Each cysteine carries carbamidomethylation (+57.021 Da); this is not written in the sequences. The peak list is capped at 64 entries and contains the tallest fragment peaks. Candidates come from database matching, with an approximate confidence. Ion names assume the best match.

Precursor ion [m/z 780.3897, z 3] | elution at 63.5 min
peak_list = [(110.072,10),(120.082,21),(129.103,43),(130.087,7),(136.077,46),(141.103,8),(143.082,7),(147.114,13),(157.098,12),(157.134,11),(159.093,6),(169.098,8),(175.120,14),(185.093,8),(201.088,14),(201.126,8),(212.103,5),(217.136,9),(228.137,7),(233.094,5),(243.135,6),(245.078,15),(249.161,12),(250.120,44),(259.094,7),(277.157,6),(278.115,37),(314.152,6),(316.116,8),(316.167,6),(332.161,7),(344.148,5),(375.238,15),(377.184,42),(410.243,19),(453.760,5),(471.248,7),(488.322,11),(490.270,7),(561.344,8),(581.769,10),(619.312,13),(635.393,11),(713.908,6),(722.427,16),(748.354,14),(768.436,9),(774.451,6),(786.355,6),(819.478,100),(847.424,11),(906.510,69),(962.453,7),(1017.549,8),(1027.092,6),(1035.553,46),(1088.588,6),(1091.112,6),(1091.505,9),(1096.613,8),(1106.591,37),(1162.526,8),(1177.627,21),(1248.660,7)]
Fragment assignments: y1 +R = 175.120, y3 +SL = 375.238, y4 +L = 488.322, y5 +F = 635.393, y6 +S = 722.427, y7 +P = 819.478, y7^2 = 410.243, y8 +S = 906.510, y8^2 = 453.760, y9 +E = 1035.553, y10 +A = 1106.591, y11 +A = 1177.627, y12 +A = 1248.660, b2 +NY = 278.115, b3 +V = 377.184, b4 +L = 490.270, b5 +E = 619.312, b6 +E = 748.354, b7 +V = 847.424, b8 +D = 962.453, b9 +E = 1091.505, b10 +A = 1162.526, y9-H2O = 1017.549, y10-H2O = 1088.588, a2 = 250.120, internal AA = 143.082, internal SP-CO = 157.098, internal SP = 185.093, internal EA = 201.088, internal LS = 201.126, internal LE = 243.135, internal DE = 245.078, internal EE = 259.094, internal PSF-H2O = 314.152, internal DEA = 316.116, internal PSF = 332.161, internal EVD = 344.148, internal VLEE = 471.248, Imm-F = 120.082, Imm-Y = 136.077
Suggested sequence: NYVLEEVDEAAAESPSFLSLR
How sure: confident
Close rivals: none found
Monoisotopic mass: 2338.1329 Da
Precursor mass error: +6.2 ppm
Explained intensity: 77%
Bond coverage: 18 of 20
Protein match: Cytoplasmic protein NCK2 (NCK2, O43639)
Location: 163-183
Species: Homo sapiens
Neutral mass: 2338.147 Da
Order taken from the database: N1-Y2, S19-L20

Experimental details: Source species: Homo sapiens. Which fragmentation method? HCD.